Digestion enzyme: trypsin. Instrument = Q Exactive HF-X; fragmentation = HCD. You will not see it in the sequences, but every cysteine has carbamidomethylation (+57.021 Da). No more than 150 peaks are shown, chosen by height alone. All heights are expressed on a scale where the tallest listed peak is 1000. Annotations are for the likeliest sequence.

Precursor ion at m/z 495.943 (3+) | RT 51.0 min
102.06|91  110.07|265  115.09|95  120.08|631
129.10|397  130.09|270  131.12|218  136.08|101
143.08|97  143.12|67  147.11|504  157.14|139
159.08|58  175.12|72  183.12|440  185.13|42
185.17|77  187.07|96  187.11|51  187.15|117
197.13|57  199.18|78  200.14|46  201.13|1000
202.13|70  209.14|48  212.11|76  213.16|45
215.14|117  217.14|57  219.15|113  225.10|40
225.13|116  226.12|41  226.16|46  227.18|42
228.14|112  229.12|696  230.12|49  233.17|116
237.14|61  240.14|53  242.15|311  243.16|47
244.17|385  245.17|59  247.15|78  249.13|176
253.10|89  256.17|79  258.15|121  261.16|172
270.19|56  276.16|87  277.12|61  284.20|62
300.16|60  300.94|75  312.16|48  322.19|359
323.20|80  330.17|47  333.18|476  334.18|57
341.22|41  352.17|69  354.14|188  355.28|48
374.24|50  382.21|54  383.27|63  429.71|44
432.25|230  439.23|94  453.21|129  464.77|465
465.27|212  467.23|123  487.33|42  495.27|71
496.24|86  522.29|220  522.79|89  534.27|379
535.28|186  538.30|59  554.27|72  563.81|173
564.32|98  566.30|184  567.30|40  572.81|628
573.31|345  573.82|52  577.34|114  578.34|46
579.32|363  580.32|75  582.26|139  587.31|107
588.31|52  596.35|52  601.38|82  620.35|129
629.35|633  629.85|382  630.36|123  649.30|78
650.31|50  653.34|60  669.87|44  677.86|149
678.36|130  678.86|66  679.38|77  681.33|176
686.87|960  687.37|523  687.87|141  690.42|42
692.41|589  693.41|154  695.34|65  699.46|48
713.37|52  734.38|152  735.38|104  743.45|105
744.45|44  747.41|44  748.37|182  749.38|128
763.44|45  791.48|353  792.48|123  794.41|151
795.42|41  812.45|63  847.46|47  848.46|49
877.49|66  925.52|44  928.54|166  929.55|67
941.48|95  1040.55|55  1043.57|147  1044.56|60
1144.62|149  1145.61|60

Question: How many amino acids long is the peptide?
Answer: 13 residues long.

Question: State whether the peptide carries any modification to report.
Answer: Modifications to report: none.

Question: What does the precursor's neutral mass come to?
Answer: M = (m/z − 1.00728) × 3 = 1484.807 Da.

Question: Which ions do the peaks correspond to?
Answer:
147.11 → y1
276.16 → y2
333.18 → y3
432.25 → y4
579.32 → y5
692.41 → y6
791.48 → y7
928.54 → y8
464.77 → y8^2
1043.57 → y9
522.29 → y9^2
1144.62 → y10
572.81 → y10^2
629.35 → y11^2
686.87 → y12^2
229.12 → b2
794.41 → b7
129.10 → y1-18
130.09 → y1-17
258.15 → y2-18
563.81 → y10-18^2
620.35 → y11-18^2
677.86 → y12-18^2
201.13 → a2
159.08 → internal-GE-28
185.17 → internal-VI-28
187.07 → internal-GE
187.15 → internal-IT-28
197.13 → internal-IT-18
209.14 → internal-HV-28
213.16 → internal-VI
215.14 → internal-IT
219.15 → internal-FV-28
225.10 → internal-DH-28
237.14 → internal-HV
247.15 → internal-FV
253.10 → internal-DH
312.16 → internal-DIT-18
330.17 → internal-DIT
352.17 → internal-DHV
354.14 → internal-TDH
453.21 → internal-TDHV
467.23 → internal-ITDH
102.06 → E immonium
110.07 → H immonium
120.08 → F immonium
202.13 → a2 iso1
230.12 → b2 iso1
334.18 → y3 iso1
465.27 → y8^2 iso1
522.79 → y9^2 iso1
573.31 → y10^2 iso1
573.82 → y10^2 iso2
580.32 → y5 iso1
629.85 → y11^2 iso1
630.36 → y11^2 iso2
678.36 → y12-18^2 iso1
678.86 → y12-18^2 iso2
687.37 → y12^2 iso1
687.87 → y12^2 iso2
693.41 → y6 iso1
792.48 → y7 iso1
795.42 → b7 iso1
929.55 → y8 iso1
1145.61 → y10 iso1

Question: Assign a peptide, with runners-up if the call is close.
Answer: LDITDHVIFVGEK [0.99]

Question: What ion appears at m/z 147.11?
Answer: Assignment for m/z 147.11: y1, i.e. the last residue (K), charge 1+.

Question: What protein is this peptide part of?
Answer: Glycosyltransferase family 4 protein (RAK27_07640, A0AAW9K0Y7, Carnobacterium maltaromaticum), residues 254 to 266.

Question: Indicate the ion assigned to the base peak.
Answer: The peak at m/z 201.13 is the ion a2, which here means the first 2 residues (LD), charge 1+, minus CO.

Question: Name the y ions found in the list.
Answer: y1, y2, y3, y4, y5, y6, y7, y8, y9, y10, y11 and y12.